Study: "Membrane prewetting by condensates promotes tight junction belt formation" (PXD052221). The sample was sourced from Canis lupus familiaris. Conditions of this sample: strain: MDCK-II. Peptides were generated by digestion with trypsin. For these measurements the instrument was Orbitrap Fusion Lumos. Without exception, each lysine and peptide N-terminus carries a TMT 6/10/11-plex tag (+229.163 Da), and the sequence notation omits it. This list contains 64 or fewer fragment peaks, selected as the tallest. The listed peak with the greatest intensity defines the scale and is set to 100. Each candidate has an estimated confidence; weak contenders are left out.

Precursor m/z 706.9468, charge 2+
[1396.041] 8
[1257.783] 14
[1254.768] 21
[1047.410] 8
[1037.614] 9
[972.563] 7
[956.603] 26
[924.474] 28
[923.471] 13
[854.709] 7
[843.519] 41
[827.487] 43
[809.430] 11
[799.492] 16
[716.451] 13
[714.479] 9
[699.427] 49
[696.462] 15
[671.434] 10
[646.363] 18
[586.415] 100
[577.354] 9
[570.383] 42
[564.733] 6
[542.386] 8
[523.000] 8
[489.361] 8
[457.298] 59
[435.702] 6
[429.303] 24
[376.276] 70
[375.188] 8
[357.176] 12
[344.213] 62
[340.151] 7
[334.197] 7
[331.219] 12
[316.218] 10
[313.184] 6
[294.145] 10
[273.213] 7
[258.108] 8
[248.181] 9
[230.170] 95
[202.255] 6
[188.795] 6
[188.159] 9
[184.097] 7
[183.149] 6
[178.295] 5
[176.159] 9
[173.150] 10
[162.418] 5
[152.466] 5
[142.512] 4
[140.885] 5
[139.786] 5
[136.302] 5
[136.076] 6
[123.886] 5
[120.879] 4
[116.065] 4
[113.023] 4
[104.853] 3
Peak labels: y1 at 376.28, y2 at 489.36, y3 at 586.42, y4 at 714.48, y5 at 843.52, y6 at 956.60, b1 at 344.21, b2 at 457.30, b3 at 570.38, b4 at 699.43, b5 at 827.49, b7 at 1037.61, y4-H2O at 696.46, a1 at 316.22, a2 at 429.30, a3 at 542.39, a4 at 671.43, a5 at 799.49, int. EQ at 258.11, tag ion at 230.17
Plausible peptides: {"NLIEQPIK": "99%"}
Modified residues: only the fixed ones
Chemical formula: C59[13C]8H115N13[15N]2O17
Mass error: -1.0 ppm
Matched intensity: 66%
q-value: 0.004
Protein: Junction plakoglobin (JUP, A0A8I3NL10)
Location: 12-19
Protein's organism: Canis lupus
Precursor neutral mass: 1411.879 Da